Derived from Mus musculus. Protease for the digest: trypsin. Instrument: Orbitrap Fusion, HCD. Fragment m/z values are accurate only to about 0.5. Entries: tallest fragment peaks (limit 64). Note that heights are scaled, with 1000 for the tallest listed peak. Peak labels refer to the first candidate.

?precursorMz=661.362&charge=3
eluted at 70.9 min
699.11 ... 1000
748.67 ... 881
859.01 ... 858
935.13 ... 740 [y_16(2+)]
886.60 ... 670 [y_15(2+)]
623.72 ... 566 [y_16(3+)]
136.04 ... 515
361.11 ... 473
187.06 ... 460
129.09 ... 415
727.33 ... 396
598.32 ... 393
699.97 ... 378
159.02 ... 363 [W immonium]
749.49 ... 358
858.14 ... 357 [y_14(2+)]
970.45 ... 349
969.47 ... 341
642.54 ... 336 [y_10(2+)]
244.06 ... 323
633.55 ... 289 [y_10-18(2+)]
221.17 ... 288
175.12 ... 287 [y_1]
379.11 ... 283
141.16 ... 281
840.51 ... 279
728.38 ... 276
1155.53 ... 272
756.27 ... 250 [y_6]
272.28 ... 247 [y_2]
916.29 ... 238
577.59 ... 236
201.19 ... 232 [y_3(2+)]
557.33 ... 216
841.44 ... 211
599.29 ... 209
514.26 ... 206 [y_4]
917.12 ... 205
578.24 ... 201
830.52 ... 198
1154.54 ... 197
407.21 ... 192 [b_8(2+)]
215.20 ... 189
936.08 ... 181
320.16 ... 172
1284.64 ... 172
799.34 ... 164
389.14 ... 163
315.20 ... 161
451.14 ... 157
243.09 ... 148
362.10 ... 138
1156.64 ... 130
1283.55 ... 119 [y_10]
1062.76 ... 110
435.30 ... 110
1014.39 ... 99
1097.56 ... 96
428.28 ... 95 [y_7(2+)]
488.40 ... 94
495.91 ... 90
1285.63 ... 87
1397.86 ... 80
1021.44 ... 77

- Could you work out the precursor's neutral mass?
  1981.064 Da [(m/z − 1.00728) × 3].

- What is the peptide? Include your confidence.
  IPGSSTRLEWVEIIEPR (99%)

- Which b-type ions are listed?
  b8.

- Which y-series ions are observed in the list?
  y1, y2, y3, y4, y6, y7, y10, y14, y15 and y16.

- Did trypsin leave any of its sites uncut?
  1 (after R7).